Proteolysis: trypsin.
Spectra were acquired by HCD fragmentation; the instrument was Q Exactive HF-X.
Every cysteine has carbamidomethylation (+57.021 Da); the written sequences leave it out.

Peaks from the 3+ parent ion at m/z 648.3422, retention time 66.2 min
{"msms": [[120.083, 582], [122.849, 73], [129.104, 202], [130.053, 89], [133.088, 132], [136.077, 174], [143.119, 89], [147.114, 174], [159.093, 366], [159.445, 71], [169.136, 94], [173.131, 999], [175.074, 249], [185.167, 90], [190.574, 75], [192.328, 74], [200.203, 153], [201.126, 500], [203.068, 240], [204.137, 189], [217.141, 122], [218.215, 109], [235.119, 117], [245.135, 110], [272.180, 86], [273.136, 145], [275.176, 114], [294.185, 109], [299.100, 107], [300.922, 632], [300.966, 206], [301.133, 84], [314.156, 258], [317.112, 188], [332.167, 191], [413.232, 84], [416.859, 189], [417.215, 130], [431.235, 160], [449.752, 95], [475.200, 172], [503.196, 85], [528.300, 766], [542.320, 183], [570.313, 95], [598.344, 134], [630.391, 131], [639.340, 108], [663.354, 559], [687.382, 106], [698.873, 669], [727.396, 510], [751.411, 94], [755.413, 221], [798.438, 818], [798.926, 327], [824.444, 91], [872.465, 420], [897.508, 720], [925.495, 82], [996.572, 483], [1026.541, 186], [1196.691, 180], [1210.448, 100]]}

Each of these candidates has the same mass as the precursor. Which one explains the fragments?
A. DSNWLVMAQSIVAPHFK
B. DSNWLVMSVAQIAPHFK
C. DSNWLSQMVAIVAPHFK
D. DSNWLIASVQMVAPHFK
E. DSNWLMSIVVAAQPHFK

Option E. Matched b and y ions per candidate: 8 for A, 7 for B, 7 for C, 7 for D and 11 for E.

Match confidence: 0.99
Ion assignments: 798.438 = y7; 528.300 = y4; 897.508 = y8; 120.083 = Imm-F; 727.396 = y6; 996.572 = y9; 159.093 = Imm-W; 314.156 = int. LMS-H2O; 175.074 = a2; 203.068 = b2; 129.104 = y1-H2O; 332.167 = int. LMS; 317.112 = b3; 1196.691 = y11; 147.114 = y1; 475.200 = a4; 431.235 = int. MSIV; 294.185 = y2; 639.340 = y5-NH3; 299.100 = b3-H2O; 503.196 = b4; 413.232 = y3-H2O
Probable second peptide in the scan: SIFSIAGEITTHAQAAAAGK, charge 3, m/z 648.68; its peaks: 201.126 = b2; 204.137 = y2; 275.176 = y3; 687.382 = y8; 824.444 = y9; 925.495 = y10; 1026.541 = y11